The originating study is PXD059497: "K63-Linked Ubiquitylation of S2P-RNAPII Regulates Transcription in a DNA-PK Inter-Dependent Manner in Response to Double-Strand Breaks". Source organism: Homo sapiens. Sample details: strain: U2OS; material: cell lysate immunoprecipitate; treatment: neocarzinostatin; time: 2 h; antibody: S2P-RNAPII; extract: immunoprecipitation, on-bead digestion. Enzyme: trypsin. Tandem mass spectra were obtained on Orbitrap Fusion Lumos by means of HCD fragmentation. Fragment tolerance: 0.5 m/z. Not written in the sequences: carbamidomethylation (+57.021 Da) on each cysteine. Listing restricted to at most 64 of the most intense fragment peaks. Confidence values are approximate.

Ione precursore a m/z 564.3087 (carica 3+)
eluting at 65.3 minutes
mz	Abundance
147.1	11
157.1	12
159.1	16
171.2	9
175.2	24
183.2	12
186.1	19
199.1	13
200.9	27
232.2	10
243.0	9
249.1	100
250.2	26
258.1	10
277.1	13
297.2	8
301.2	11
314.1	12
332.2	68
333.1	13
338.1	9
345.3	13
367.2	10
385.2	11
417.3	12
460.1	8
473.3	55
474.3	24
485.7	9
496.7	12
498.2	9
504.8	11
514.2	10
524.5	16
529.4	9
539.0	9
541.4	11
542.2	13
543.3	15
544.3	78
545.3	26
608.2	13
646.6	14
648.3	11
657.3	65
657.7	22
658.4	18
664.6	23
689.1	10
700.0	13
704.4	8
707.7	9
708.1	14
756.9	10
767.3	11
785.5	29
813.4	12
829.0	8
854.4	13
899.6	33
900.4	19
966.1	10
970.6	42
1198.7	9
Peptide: YLSEDIANKLAGALGR, probability 99%
Mods: none; Elemental formula: C74H123N21O24; Precursor mass error: -0.4 ppm; Bond coverage: 13 of 15; Protein: 2-hydroxyacylsphingosine 1-beta-galactosyltransferase (UGT8, Q16880); Protein's organism: Homo sapiens; Stretches of unproven order: Y1-L2, G12-A13
Peak annotations: {"y(1)": 175.2, "y(2)": 232.2, "y(3)": 345.3, "y(5)": 473.3, "y(6)": 544.3, "y(7)": 657.3, "y(8)": 785.5, "y(9)": 899.6, "y(10)": 970.6, "y(10)++": 485.7, "y(12)": 1198.7, "y(13)++": 664.6, "y(14)++": 708.1, "b(2)": 277.1, "b(5)": 608.2, "a(2)": 249.1, "y(5) isotope": 474.3, "y(6) isotope": 545.3, "y(9) isotope": 900.4}